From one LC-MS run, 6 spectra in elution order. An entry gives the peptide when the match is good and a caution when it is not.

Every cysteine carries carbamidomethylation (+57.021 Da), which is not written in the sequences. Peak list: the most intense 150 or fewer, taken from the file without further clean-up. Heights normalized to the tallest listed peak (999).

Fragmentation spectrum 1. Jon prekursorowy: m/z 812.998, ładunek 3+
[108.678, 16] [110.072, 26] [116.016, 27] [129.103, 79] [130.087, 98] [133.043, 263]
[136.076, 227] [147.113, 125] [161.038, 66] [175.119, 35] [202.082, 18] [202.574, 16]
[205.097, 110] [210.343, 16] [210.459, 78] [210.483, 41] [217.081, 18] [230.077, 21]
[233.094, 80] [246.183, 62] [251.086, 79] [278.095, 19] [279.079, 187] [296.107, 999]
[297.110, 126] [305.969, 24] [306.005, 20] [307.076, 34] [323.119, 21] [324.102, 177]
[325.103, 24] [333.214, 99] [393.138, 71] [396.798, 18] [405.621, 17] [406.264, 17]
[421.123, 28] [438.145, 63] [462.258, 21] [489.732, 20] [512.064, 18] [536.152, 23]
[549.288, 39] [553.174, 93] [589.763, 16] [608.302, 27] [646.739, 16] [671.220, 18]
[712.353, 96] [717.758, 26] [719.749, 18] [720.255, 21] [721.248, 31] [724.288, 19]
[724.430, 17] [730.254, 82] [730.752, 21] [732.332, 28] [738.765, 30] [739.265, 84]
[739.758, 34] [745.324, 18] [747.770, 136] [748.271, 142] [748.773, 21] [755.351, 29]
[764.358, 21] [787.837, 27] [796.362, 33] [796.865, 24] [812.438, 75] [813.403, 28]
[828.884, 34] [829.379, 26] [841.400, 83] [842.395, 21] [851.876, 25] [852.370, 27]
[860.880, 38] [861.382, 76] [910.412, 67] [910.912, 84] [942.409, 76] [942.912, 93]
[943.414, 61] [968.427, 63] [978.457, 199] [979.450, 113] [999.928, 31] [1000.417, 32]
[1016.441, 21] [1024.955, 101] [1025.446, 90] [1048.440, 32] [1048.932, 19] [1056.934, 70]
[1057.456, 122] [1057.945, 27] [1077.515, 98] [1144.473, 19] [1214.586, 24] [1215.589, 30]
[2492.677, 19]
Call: CYNDYEEM[+15.9949]THVHEYSESVK picked at isotope +1
Estimated confidence: very strong, 99%
Modifications: oxidation on M8; Source protein: YmaF family (CD630_36200, Q181M3); Organism: Clostridioides difficile; Order not shown by the fragments: C1-Y2, E7-T9
Annotation: 110.072 is imm(H), 129.103 is y1-H2O, 130.087 is y1-NH3, 133.043 is a1, 136.076 is imm(Y), 147.113 is y1, 202.082 is internal-ND-CO, 217.081 is internal-SE, 230.077 is internal-ND, 246.183 is y2, 296.107 is a2, 297.110 is a2 13C, 324.102 is b2, 325.103 is b2 13C, 333.214 is y3, 421.123 is b3-NH3, 438.145 is b3, 462.258 is y4, 489.732 is y8^2, 536.152 is b4-NH3, 549.288 is y5, 553.174 is b4, 712.353 is y6, 764.358 is y13-CH4SO^2, 787.837 is y13-NH3^2, 796.362 is y13^2, 796.865 is y13^2 13C, 828.884 is y14-CH4SO^2, 829.379 is y14-CH4SO^2 13C, 841.400 is y7, 851.876 is y14-H2O^2, 860.880 is y14^2, 861.382 is y14^2 13C, 910.412 is y15-CH4SO^2, 910.912 is y15-CH4SO^2 13C, 942.409 is y15^2, 942.912 is y15^2 13C, 943.414 is y15^2 13C2, 978.457 is y8, 999.928 is y16^2, 1048.440 is y17-NH3^2, 1077.515 is y9, 1214.586 is y10, 1215.589 is y10 13C

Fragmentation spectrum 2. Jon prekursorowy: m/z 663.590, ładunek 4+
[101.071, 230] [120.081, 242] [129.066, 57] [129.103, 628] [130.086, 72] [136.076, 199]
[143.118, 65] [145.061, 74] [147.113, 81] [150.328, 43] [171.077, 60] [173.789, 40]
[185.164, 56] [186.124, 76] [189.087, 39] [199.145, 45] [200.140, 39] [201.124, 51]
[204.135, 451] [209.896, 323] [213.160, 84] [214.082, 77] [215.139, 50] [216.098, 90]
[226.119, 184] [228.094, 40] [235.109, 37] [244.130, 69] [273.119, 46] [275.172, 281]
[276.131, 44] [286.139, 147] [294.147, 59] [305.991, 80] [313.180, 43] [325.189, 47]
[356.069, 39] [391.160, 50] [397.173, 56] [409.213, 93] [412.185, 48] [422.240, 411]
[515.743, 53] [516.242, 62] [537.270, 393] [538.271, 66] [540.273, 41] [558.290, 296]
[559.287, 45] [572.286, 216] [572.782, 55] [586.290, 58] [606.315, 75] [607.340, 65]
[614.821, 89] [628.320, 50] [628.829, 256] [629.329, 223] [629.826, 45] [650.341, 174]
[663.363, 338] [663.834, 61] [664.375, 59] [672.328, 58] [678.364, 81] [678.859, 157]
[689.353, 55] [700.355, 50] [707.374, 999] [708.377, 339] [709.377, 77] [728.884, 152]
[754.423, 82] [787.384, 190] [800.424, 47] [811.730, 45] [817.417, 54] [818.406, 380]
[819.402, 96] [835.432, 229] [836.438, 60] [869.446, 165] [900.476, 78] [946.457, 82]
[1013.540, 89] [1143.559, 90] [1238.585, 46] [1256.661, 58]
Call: N[+0.9840]KTNVNKDDILVTSGSQQGLDFAGK picked at isotope +1
Estimated confidence: moderate, 75%
Other contenders: NKTN[+0.9840]VNKDDILVTSGSQQGLDFAGK picked at isotope +1 (very weak, 15%)
Source protein: Aminotransferase (CD630_36640, Q181R8); Organism: Clostridioides difficile
Annotation (top candidate): 101.071 is imm(Q), 120.081 is imm(F), 129.066 is internal-AG, 129.103 is y1-H2O, 130.086 is y1-NH3, 145.061 is internal-SG, 147.113 is y1, 171.077 is internal-TS-H2O, 185.164 is internal-LV-CO, 186.124 is y2-H2O, 189.087 is internal-TS, 201.124 is internal-VT, 204.135 is y2, 213.160 is internal-LV, 216.098 is internal-TN, 226.119 is b2-H2O, 244.130 is b2, 273.119 is internal-GSQ, 275.172 is y3, 286.139 is internal-GLD, 391.160 is internal-DFAG, 409.213 is y8-H2O^2, 422.240 is y4, 515.743 is b9^2, 516.242 is b9^2 13C, 537.270 is y5, 538.271 is y5 13C, 540.273 is b5-H2O, 558.290 is b5, 572.286 is b10^2, 628.829 is b11^2, 629.329 is b11^2 13C, 629.826 is b11^2 13C2, 650.341 is y6, 672.328 is b6, 678.364 is b12^2, 689.353 is y7-H2O, 707.374 is y7, 708.377 is y7 13C, 709.377 is y7 13C2, 728.884 is b13^2, 800.424 is b7, 817.417 is y8-H2O, 818.406 is y8-NH3, 835.432 is y8, 836.438 is y8 13C, 946.457 is y9-NH3, 1143.559 is b10, 1256.661 is b11

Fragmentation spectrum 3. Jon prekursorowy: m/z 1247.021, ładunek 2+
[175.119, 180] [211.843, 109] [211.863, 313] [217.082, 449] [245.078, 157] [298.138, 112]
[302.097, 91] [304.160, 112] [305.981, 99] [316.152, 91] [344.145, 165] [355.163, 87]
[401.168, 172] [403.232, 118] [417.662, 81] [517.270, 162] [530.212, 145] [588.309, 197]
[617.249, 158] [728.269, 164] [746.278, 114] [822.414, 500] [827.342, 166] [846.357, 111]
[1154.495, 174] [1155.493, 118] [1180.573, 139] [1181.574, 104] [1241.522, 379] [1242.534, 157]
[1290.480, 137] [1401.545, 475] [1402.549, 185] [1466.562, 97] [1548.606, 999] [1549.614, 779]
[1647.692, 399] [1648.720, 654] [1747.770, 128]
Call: SEVGEDEVVFCSGCDYAANVER picked at isotope +1
Estimated confidence: very strong, 99%
Modifications: only the fixed ones; Source protein: Proline--tRNA ligase 1 (proS1, Q18CD2); Organism: Clostridioides difficile; Order not shown by the fragments: S1-E2, G4-D6, G13-D15, Y16-A17
Annotation: 175.119 is y1, 217.082 is b2, 245.078 is internal-ED, 298.138 is b3-H2O, 302.097 is internal-GED, 304.160 is y2, 316.152 is b3, 344.145 is internal-DEV, 355.163 is b4-H2O, 401.168 is internal-VGED, 403.232 is y3, 517.270 is y4, 588.309 is y5, 617.249 is b6, 728.269 is b7-H2O, 746.278 is b7, 822.414 is y7, 827.342 is b8-H2O, 1154.495 is y10, 1155.493 is y10 13C, 1241.522 is y11, 1242.534 is y11 13C, 1401.545 is y12, 1402.549 is y12 13C, 1548.606 is y13, 1549.614 is y13 13C, 1647.692 is y14

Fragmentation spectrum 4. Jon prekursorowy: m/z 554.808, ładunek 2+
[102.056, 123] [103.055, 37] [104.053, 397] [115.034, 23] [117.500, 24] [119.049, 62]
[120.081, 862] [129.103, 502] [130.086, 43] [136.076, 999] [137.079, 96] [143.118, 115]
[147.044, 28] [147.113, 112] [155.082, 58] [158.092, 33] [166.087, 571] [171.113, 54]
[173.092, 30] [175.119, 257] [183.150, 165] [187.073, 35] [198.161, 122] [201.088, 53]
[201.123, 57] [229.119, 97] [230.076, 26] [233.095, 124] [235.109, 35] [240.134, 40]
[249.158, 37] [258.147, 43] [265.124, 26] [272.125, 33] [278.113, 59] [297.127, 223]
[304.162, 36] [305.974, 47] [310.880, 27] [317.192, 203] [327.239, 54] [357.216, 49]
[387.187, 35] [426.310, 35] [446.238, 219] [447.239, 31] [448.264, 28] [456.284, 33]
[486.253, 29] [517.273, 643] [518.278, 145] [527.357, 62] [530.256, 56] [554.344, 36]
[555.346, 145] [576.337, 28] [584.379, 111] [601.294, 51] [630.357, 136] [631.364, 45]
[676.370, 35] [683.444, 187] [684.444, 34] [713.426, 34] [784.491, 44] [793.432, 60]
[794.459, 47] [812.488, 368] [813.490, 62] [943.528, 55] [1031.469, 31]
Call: KVVVTGVEMF
Estimated confidence: very strong, 99%
Modifications: none; Source protein: Elongation factor Tu (tuf1, Q18CE4); Organism: Clostridioides difficile; Cleavage: one end was not made by the enzyme; Order not shown by the fragments: K1-V3
Annotation: 102.056 is imm(E), 104.053 is imm(M), 120.081 is imm(F), 166.087 is y1, 240.134 is internal-VTG-H2O, 258.147 is internal-VTG, 297.127 is y2, 327.239 is b3, 357.216 is internal-VVTG, 387.187 is internal-TGVE, 426.310 is b4, 527.357 is b5, 584.379 is b6, 683.444 is b7, 684.444 is b7 13C, 784.491 is a8, 812.488 is b8, 813.490 is b8 13C, 943.528 is b9

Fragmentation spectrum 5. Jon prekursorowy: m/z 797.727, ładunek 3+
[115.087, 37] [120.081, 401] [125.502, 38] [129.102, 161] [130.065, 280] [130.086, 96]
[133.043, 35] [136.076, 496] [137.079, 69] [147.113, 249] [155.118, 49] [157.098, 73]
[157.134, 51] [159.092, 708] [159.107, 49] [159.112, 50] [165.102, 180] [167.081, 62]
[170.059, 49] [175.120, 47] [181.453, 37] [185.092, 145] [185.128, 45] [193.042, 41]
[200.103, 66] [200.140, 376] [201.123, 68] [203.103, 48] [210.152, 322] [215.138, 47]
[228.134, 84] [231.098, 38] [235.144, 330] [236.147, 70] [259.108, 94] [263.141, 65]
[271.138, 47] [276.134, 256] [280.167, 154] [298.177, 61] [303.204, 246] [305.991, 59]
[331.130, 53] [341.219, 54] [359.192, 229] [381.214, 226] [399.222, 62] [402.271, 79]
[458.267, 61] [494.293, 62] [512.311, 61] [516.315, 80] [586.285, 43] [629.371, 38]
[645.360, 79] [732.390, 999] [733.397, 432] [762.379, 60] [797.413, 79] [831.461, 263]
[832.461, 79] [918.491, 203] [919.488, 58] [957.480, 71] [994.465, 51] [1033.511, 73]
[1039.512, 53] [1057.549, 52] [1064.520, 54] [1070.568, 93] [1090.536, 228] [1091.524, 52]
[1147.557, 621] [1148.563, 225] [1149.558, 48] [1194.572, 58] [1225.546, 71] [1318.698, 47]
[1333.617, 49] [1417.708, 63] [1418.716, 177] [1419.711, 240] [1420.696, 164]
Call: LAPSLTLGCGSWGGN[+0.9840]SVSENVGVK picked at isotope +1
Estimated confidence: strong, 90%
Modifications: deamidation on N15; Order not shown by the fragments: L1-A2, P3-G10, G22-V23
Annotation: 129.102 is y1-H2O, 130.086 is y1-NH3, 133.043 is imm(C(cam)), 147.113 is y1, 157.098 is internal-VG, 157.134 is a2, 159.092 is imm(W), 167.081 is internal-PS-H2O, 185.092 is internal-PS, 185.128 is b2, 201.123 is internal-SL, 215.138 is internal-LT, 280.167 is internal-PSL-H2O, 298.177 is internal-PSL, 303.204 is y3, 399.222 is internal-PSLT, 402.271 is y4, 512.311 is internal-PSLTL, 516.315 is y5, 645.360 is y6, 732.390 is y7, 733.397 is y7 13C, 831.461 is y8, 832.461 is y8 13C, 918.491 is y9, 919.488 is y9 13C, 1033.511 is y10, 1039.512 is b11-H2O, 1057.549 is b11, 1090.536 is y11, 1147.557 is y12, 1148.563 is y12 13C, 1149.558 is y12 13C2, 1333.617 is y13, 1420.696 is y14

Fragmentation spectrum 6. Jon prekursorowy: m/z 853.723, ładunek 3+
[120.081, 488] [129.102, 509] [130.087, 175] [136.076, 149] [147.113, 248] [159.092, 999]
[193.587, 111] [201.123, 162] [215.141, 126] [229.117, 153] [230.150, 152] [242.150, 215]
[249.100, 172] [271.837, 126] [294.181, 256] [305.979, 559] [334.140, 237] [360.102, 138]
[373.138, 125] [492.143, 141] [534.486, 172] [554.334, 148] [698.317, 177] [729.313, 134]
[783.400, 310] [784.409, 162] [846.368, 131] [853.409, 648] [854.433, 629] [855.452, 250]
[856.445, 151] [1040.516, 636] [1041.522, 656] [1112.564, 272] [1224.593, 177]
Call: IQSCEDLLDDEQAWANDFLFK picked at isotope +2
Estimated confidence: strong, 85%
Modifications: only the fixed ones; Source protein: (R)-2-hydroxy-4-methylpentanoate CoA-transferase (hadA, Q5U921); Organism: Clostridioides difficile; Order not shown by the fragments: I1-Q2, S3-L7, L8-A13, W14-A15, N16-D17, F18-L19
Annotation: 120.081 is imm(F), 129.102 is y1-H2O, 130.087 is y1-NH3, 147.113 is y1, 159.092 is imm(W), 201.123 is internal-DL-CO, 229.117 is internal-DL, 242.150 is b2, 294.181 is y2, 360.102 is internal-DDE, 373.138 is internal-DEQ, 554.334 is y4, 783.400 is y6, 784.409 is y6 13C, 846.368 is b7, 1040.516 is y8, 1041.522 is y8 13C

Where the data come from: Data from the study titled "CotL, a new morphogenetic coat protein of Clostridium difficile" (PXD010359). The biological source of the sample is Clostridioides difficile 630. The protease here was trypsin. MS/MS on Q Exactive HF, fragmentation by HCD.